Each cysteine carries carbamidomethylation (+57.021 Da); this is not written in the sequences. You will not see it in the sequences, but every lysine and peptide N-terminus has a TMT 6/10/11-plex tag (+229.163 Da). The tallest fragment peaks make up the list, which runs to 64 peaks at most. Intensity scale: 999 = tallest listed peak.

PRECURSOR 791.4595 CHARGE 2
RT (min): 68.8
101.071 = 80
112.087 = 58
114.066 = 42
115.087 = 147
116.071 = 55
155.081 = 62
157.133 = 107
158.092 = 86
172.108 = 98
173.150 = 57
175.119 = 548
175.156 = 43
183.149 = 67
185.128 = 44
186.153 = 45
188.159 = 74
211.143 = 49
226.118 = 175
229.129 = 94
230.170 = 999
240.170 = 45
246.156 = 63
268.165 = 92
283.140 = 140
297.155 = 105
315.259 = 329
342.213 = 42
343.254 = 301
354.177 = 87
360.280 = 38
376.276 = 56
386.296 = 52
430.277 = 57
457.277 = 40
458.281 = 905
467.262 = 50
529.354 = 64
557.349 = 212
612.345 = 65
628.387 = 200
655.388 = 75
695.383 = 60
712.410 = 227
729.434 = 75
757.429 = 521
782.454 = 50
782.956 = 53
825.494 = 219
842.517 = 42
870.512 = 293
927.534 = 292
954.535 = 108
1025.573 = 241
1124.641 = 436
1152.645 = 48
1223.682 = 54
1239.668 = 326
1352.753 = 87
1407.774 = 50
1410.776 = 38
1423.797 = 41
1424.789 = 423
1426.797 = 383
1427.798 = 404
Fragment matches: 175.119 y1; 246.156 y2; 430.277 y4; 655.388 y6; 712.410 y7; 825.494 y8; 954.535 y9; 1025.573 y10; 1124.641 y11; 1239.668 y12; 343.254 b1; 458.281 b2; 557.349 b3; 628.387 b4; 757.429 b5; 870.512 b6; 927.534 b7; 1152.645 b9; 1223.682 b10; 158.092 y1-NH3; 229.129 y2-NH3; 342.213 y3-NH3; 695.383 y7-NH3; 315.259 a1; 529.354 a3; 729.434 a5; 842.517 a6; 782.454 parent-H2O 2+; 155.081 internal-GP; 157.133 internal-AL-CO; 185.128 internal-AL; 226.118 internal-PQ; 268.165 internal-IGP; 283.140 internal-GPQ; 297.155 internal-PQA; 354.177 internal-GPQA; 101.071 Imm-Q; 112.087 Imm-R-NH3; 230.170 cleaved tag; 782.956 parent-H2O 2+ isotope
Hits: {"IDVAEIGPQALAR": "99%"}
Calculated mass: 1580.9089 Da | Precursor error: -2.8 ppm | Backbone bonds with an ion: 11 of 12 | Precursor neutral mass: 1580.904 Da | Stretches of unproven order: P8-Q9

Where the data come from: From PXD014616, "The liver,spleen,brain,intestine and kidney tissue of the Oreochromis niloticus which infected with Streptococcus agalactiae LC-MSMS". This sample is of Oreochromis niloticus niloticus origin. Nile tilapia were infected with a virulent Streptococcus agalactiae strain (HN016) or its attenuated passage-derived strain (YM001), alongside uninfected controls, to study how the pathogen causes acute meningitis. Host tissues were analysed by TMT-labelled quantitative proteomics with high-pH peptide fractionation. Sample details: fraction: 10. Cleaved with trypsin. The instrument was Q Exactive, and the fragmentation method was HCD.